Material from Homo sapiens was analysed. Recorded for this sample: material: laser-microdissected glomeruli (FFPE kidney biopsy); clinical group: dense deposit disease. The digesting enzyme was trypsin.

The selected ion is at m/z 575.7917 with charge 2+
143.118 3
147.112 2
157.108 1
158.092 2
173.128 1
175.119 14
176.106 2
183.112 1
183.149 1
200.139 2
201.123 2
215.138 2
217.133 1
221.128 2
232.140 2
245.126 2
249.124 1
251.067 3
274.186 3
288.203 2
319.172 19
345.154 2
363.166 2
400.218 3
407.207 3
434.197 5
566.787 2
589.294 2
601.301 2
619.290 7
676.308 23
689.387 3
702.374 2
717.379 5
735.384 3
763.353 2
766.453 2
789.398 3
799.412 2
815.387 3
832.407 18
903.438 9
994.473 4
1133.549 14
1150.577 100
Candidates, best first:
1. RFQWVDGSR	99%
PTMs: none; Elemental formula: C51H75N17O14; Calculated mass: 1149.5679 Da; Matched intensity: 61%; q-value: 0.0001; From protein: Bone marrow proteoglycan (PRG2, P13727); Protein positions: 171-179; Organism: Homo sapiens; Observed mass: 1149.569 Da; Residues whose order the peaks leave open: F2-V5, G7-S8
What each peak is: y1 +R (175.119), y3 +GS (319.172), y4 +D (434.197), y8 (994.473), b5 (717.379), b6 +D (832.407), y1-H2O (157.108), y1-NH3 (158.092), y2-NH3 (245.126), b6-NH3 (815.387), a5 (689.387), precursor-H2O++ (566.787), precursor (1150.577)